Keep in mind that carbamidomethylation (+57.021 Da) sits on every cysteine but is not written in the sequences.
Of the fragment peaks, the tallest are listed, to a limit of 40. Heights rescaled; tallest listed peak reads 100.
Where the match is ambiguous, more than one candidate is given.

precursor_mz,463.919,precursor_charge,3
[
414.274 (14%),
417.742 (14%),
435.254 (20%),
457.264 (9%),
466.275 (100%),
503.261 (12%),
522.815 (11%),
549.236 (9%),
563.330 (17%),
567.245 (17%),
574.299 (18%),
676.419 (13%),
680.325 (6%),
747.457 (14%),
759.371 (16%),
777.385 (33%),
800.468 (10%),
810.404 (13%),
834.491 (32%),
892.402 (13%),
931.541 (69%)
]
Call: TDEIPSAIKPYR
Conf.: firm
Modifications: none; Molecular formula: C62H100N16O20; Explained intensity: 61%; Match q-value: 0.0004; Cleavage: one end was not made by the enzyme
Marked peaks: y8 2+ at 466.275; y8 at 931.541; y7 at 834.491; y4 at 563.330; y6 at 747.457; y7 2+ at 417.742; y5 at 676.419; y9 2+ at 522.815; y8-H2O 2+ at 457.264

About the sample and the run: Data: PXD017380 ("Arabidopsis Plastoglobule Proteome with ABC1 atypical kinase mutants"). Origin (species): Arabidopsis thaliana. Sample conditions: strain: Col-0; time: 2.5 weeks growth; medium: soil, 16 hour photoperiod. Protease used: trypsin. Run on Q Exactive.